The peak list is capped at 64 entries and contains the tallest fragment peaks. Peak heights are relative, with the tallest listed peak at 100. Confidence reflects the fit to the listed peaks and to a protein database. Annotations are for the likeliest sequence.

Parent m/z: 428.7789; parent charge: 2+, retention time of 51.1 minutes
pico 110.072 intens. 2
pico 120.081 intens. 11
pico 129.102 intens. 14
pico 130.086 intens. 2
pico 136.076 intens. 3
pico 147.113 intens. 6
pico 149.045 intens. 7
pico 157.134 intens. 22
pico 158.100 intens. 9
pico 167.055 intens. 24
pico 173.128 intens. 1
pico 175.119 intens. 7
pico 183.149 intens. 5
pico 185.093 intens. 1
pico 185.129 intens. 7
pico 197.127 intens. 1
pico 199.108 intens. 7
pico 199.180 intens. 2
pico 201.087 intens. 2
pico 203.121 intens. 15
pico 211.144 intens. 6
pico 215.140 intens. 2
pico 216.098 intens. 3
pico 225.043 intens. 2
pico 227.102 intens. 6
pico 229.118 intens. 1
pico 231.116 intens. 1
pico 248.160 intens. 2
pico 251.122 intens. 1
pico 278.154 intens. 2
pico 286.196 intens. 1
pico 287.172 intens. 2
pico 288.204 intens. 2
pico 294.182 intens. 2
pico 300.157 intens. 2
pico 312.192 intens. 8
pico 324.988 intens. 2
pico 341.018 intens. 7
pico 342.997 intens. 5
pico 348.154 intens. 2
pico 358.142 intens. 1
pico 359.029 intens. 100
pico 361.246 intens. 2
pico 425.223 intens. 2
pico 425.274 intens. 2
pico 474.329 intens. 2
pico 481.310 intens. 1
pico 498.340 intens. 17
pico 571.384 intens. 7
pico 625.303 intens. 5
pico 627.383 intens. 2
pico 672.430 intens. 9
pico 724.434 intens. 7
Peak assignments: y1 = 147.113, y2 = 248.160, y3 = 361.246, y4 = 474.329, y5 = 571.384, y5++ = 286.196, y6 = 672.430, b2 = 185.129, y1-H2O = 129.102, y1-NH3 = 130.086, a2 = 157.134
Possible identities:
1) AITPLITK [99%]
Modified residues: none
Mass error: +0.3 ppm
Cleavages seen: 6 of 7
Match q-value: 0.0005
Protein match: THUMP domain-containing protein (A0A3Q7JNG4)
Location: 292-299
Observed mass: 855.543 Da
Residues whose order the peaks leave open: A1-I2
Looks chimeric with: MPEPIIR, 2+, precursor 428.24. Ions: y1 = 175.119, y2 = 288.204, b3 = 358.142, y4 = 498.340, y5 = 627.383, y6 = 724.434

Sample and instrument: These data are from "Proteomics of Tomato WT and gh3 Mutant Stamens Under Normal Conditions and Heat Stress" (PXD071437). The sample was taken from Solanum lycopersicum. Sample details: strain: Micro-Tom; material: stamens from 10 mm floral buds. Proteolytic enzyme: trypsin. Recorded on Q Exactive.